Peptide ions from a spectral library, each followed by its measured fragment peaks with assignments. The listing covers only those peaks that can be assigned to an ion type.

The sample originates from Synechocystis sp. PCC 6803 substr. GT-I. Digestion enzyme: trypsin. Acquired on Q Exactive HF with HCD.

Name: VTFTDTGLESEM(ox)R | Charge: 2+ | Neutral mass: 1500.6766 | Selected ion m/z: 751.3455
m/z|Height|ion
120.081|999|F immonium
173.129|391|a2
175.119|183|y1
183.113|201|b2-H2O
201.124|395|b2
221.129|419|internal-TF-CO
249.124|283|internal-TF
322.154|107|y2
330.181|273|b3-H2O
474.230|104|y4-CH4SO
538.229|313|y4
603.273|150|y5-CH4SO
667.273|327|y5
773.379|182|y7-CH4SO
780.357|124|y6
837.377|535|y7
874.426|317|y8-CH4SO
938.421|449|y8
989.453|313|y9-CH4SO
1053.453|545|y9
1090.501|384|y10-CH4SO
1154.501|674|y10
1237.570|246|y11-CH4SO
1301.568|247|y11
//
Posterior probability: 0.99

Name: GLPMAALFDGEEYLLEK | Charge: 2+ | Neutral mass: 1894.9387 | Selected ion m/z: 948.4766
m/z|Height|ion
136.076|66|Y immonium
143.118|93|a2
147.113|97|y1
153.102|170|b2-H2O
201.106|358|internal-PM-CO
229.101|401|internal-PM
258.145|99|y2-H2O
268.166|197|b3
276.155|141|y2
300.138|609|internal-PMA
371.175|542|internal-PMAA
389.240|206|y3
442.248|152|a5
470.243|152|b5
484.259|253|internal-PMAAL
502.324|165|y4
513.285|185|a6
541.281|330|b6
626.370|103|a7
631.327|92|internal-PMAALF
654.365|106|b7
665.387|162|y5
794.428|99|y6
863.424|378|y15++
980.494|421|y8
1095.521|561|y9
1242.590|999|y10
1355.673|538|y11
1426.711|507|y12
1497.748|400|y13
1628.785|110|y14
//
Posterior probability: 0.99

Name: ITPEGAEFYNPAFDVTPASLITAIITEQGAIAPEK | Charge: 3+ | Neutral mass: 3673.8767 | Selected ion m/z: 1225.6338
m/z|Height|ion
256.130|115|internal-PAS
369.214|108|internal-VTPA
373.208|999|y3
431.192|108|internal-PAFD
444.245|808|y4
557.330|138|y5
685.387|245|y7
698.336|91|b7
813.445|150|y8
845.405|127|b8
942.490|229|y9
1008.466|243|b9
1043.537|510|y10
1122.510|385|b10
1156.622|521|y11
1269.705|403|y12
1340.745|209|y13
1441.793|417|y14
1552.689|89|b14
1554.885|149|y15
1651.778|213|b15
1734.806|134|b16-H2O
1735.809|164|b16-H2O isotope
1752.812|340|b16
1753.817|413|b16 isotope
1923.089|165|y19
//
Posterior probability: 0.99

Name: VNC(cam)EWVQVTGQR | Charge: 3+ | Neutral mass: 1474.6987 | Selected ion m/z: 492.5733
m/z|Height|ion
159.092|146|W immonium
175.119|228|y1
186.088|105|internal-GQ
214.119|140|b2
228.134|98|internal-VQ
275.081|101|internal-NC(cam)
290.081|121|internal-C(cam)E
303.178|137|y2
335.685|205|y6-H2O++
360.199|399|y3
404.124|115|internal-NC(cam)E
444.220|90|y4-NH3
461.247|999|y4
476.160|140|internal-C(cam)EW
503.193|175|b4
560.316|886|y5
590.205|138|internal-NC(cam)EW
661.276|130|a5
671.349|291|y6-NH3
688.374|602|y6
689.272|357|b5
788.337|112|b6
//
Posterior probability: 0.99